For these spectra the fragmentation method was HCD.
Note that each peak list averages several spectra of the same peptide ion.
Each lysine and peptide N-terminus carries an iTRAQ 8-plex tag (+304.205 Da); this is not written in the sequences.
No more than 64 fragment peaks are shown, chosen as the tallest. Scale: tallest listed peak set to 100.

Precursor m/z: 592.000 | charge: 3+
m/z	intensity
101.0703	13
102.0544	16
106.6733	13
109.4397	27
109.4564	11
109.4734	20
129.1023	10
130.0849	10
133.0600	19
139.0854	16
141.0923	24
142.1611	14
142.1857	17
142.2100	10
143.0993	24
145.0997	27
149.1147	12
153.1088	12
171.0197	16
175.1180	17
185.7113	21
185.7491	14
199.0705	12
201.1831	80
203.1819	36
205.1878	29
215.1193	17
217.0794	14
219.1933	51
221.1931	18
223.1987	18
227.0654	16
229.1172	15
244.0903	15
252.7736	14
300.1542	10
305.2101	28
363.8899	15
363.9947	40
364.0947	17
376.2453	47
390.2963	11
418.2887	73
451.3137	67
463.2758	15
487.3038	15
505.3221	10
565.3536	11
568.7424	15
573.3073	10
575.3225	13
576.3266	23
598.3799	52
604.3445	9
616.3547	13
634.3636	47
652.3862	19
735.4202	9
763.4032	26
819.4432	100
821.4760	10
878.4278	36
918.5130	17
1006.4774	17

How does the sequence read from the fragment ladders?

In neutral form, the 3+ precursor at m/z 592.000 has a mass of 1772.978 Da.

With a proton (1.007) as the starting point, the b ladder from the N-terminus reads:
b1 418.2887: +417.2814 = L/I with the terminal +304.21
b2 505.3221: +87.0334 = S
b3 634.3636: +129.0415 = E
b4 763.4032: +129.0396 = E
b5 878.4278: +115.0246 = D
b6 1006.4774: +128.0496 = Q
Whole peptide (MH+, less water) minus the last b ion: 749.50 = an open gap

Reading, N- to C-terminus: LSEEDQ<gap 749.50> (unresolved stretches are given as masses). Read L as L or I.

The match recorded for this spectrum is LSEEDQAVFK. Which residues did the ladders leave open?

749.50 = AVFK(itraq8) (calculated 749.474)
Total: 1772.977 Da calculated, 1772.978 Da from the precursor.

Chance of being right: 99%
Ions assigned: [(451.3137, "y1"), (598.3799, "y2"), (418.2887, "b1"), (505.3221, "b2"), (634.3636, "b3"), (763.4032, "b4"), (878.4278, "b5"), (1006.4774, "b6"), (616.3547, "b3-H2O"), (390.2963, "a1"), (101.0703, "immonium Q"), (102.0544, "immonium E"), (305.2101, "intact tag")]